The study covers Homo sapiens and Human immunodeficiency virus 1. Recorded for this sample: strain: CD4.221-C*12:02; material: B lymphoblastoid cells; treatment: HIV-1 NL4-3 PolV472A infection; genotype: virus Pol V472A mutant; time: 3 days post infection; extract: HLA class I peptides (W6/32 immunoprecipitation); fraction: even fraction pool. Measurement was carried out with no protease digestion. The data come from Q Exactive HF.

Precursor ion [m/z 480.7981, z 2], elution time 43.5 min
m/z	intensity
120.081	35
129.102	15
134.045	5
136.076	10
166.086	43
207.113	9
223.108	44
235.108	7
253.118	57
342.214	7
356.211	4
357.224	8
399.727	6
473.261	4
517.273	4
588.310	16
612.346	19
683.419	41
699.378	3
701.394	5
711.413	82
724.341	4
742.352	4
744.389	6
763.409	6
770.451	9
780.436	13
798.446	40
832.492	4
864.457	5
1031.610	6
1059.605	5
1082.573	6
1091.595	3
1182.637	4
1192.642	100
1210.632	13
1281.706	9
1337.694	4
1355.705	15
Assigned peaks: 166.086 is y1, 120.081 is F immonium, 832.492 is y8
Best hit: KAAVPSIKF, very likely, 85%
Precursor error: +1.3 ppm | Matched intensity: 12% | Bonds covered: 2 of 8 | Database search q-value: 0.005 | Protein match: Phosphoglycerate kinase 1 (PGK1, P00558) | Protein positions: 41-49 | Protein's organism: Homo sapiens | Observed mass: 959.582 Da | Residues whose order the peaks leave open: A2-K8
Apparently also in the isolation window: SYTRFSLARQVD [z=3] - 134.045 is y1, 517.273 is y4, 588.310 is y5, 701.394 is y6, 742.352 is b6, 1082.573 is b9, 1091.595 is y9, 1192.642 is y10, 1210.632 is b10, 1355.705 is y11